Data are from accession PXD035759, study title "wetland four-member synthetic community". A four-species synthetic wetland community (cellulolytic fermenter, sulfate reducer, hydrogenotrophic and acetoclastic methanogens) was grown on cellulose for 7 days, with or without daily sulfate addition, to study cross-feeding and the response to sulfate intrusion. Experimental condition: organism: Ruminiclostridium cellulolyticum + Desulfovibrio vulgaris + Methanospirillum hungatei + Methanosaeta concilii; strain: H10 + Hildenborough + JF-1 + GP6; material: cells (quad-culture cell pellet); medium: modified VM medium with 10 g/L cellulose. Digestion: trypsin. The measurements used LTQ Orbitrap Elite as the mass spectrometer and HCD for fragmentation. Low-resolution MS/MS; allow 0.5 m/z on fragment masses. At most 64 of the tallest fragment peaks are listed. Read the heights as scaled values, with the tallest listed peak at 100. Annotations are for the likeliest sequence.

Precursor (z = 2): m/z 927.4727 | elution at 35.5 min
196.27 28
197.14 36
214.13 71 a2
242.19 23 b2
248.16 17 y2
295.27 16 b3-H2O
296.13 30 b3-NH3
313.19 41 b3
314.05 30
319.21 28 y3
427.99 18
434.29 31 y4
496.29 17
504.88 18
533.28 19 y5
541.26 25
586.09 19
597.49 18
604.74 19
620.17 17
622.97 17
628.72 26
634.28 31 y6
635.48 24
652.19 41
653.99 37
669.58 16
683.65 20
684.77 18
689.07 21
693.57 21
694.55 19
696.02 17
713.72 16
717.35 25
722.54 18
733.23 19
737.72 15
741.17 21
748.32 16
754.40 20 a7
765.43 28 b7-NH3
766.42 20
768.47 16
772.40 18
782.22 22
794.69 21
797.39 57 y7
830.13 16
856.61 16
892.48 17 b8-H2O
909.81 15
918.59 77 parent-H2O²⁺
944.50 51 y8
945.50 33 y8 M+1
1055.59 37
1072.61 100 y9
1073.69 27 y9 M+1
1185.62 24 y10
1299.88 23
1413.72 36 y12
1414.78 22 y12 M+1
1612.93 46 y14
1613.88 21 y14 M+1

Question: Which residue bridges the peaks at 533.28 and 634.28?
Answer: A residue mass of 101.05, that of threonine (T), matches the observed gap of 101.00.

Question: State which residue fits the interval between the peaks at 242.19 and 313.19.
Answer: The two peaks differ by 71.00; this matches alanine (A), residue mass 71.04.

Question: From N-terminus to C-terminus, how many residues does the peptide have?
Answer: Residues: 16.

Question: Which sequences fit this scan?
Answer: QIAQNNIQFYTVDATK (99%)